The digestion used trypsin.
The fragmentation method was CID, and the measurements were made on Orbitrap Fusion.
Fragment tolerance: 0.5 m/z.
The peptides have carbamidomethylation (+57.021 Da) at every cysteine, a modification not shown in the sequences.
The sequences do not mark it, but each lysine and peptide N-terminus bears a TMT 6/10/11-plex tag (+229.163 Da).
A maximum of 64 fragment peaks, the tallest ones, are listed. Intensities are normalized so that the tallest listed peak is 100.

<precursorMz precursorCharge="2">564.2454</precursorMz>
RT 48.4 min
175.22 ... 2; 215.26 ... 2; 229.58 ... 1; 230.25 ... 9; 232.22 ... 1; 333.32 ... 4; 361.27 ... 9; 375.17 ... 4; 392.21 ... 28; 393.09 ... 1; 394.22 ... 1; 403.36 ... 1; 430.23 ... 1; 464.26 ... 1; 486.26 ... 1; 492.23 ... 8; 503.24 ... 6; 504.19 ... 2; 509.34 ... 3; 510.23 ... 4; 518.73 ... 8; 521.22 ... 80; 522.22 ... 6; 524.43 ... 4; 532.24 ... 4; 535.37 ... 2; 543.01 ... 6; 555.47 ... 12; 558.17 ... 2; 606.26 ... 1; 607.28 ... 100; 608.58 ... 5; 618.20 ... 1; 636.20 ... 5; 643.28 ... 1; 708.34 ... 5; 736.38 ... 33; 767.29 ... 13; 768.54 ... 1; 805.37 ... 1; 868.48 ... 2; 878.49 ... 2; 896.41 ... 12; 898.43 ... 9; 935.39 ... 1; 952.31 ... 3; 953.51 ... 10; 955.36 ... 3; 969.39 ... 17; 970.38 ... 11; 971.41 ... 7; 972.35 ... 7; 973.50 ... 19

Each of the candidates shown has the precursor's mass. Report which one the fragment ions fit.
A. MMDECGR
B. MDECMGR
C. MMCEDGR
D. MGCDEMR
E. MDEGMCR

Answer: A

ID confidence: 0.99
What each peak is:
607.28  b3
521.22  y4
736.38  b4
392.21  y3
767.29  y6
555.47  precursor-H2O++
896.41  b5
953.51  b6
361.27  b1
492.23  b2
503.24  y4-H2O
522.22  y4 13C
636.20  y5
708.34  a4
333.32  a1
215.26  y2-NH3
175.22  y1
393.09  y3 13C
935.39  b6-H2O